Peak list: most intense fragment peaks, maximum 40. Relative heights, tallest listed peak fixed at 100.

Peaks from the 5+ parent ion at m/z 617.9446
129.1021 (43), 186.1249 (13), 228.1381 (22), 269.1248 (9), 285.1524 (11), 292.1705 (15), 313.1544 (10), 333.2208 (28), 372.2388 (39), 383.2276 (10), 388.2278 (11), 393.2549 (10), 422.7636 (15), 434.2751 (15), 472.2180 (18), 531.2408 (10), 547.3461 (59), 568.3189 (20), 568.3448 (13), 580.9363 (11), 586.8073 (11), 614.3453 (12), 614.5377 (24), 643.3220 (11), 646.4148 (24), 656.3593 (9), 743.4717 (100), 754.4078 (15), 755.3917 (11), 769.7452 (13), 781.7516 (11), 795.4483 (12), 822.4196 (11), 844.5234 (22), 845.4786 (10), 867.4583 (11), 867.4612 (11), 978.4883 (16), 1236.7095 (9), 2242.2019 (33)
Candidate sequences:
1. ADERPGKINLGIGVYKDETGKTPVLTSVK 60%
Peak identities:
129.1021 43 y(1)-H2O
186.1249 13 int. GK
228.1381 22 ?
269.1248 9 ?
285.1524 11 ?
292.1705 15 ?
313.1544 10 ?
333.2208 28 y(3)
372.2388 39 y(7)++
383.2276 10 ?
388.2278 11 ?
393.2549 10 ?
422.7636 15 y(8)++
434.2751 15 ?
472.2180 18 b(4)
531.2408 10 ?
547.3461 59 y(5)
568.3189 20 ?
568.3448 13 ?
580.9363 11 ?
586.8073 11 ?
614.3453 12 p-H2O^5
614.5377 24 p-NH3^5
643.3220 11 ?
646.4148 24 y(6)
656.3593 9 ?
743.4717 100 y(7)
754.4078 15 ?
755.3917 11 ?
769.7452 13 ?
781.7516 11 b(22)+++
795.4483 12 ?
822.4196 11 ?
844.5234 22 y(8)
845.4786 10 ?
867.4583 11 ?
867.4612 11 b(8)
978.4883 16 ?
1236.7095 9 ?
2242.2019 33 b(21)

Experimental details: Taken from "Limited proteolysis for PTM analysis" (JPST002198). Digestion of the proteins employed trypsin. Measurements were performed with TripleTOF 5600 as the instrument.